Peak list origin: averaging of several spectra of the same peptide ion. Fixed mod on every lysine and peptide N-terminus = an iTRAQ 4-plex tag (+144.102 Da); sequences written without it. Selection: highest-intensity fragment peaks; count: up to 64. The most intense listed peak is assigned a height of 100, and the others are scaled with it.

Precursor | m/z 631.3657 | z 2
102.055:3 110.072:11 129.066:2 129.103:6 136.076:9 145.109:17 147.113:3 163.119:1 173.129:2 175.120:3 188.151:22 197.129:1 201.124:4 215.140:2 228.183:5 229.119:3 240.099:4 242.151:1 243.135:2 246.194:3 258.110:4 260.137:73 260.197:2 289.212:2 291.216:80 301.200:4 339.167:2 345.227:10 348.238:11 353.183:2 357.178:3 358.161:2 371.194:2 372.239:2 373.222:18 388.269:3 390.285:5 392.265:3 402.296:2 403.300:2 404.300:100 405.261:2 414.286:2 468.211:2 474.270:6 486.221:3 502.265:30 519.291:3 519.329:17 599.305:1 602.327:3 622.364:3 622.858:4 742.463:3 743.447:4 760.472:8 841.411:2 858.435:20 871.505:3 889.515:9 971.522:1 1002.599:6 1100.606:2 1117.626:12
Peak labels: 102.06: E immonium; 145.11: tag ion; 201.12: internal LD-CO; 215.14: internal IE-CO; 229.12: internal LD; 240.10: internal EQ-H2O; 242.15: internal QL; 243.14: internal IE; 258.11: internal EQ; 260.14: b1; 291.22: y1; 345.23: a2; 353.18: internal IEQ-H2O; 357.18: internal QLD; 371.19: internal IEQ; 373.22: b2; 404.30: y2; 474.27: a3; 486.22: internal EQLD; 502.27: b3; 519.33: y3; 622.36: parent-H2O^2; 622.86: parent-NH3^2; 742.46: y5-H2O; 743.45: y5-NH3; 760.47: y5; 841.41: b6-NH3; 858.44: b6; 871.51: y6-H2O; 889.52: y6; 971.52: b7; 1002.60: y7
Peptide candidates:
  DIEQLDIK (0.99)
Chemical formula: C50[13C]6H96N12[15N]2O18 | Share of listed intensity explained: 77% | Order not shown by the fragments: Q4-L5

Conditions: organism=Plasmodium falciparum. Spectra were acquired by HCD fragmentation.